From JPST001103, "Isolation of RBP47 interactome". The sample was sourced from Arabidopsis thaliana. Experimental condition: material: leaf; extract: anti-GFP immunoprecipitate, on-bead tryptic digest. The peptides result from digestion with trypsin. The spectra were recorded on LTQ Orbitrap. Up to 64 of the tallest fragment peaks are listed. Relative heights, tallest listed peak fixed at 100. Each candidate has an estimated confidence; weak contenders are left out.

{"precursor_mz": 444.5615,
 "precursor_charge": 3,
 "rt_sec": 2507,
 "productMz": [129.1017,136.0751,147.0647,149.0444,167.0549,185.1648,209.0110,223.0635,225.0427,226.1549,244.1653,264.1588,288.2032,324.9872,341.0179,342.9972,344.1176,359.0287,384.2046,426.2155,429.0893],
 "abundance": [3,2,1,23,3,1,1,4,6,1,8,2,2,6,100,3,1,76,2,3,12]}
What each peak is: 288.20 = y2 +LR | 384.20 = y6++ | 136.08 = Y immonium
Candidates, best first:
1. DKAYSNIHDLR - 0.60
2. other - 0.40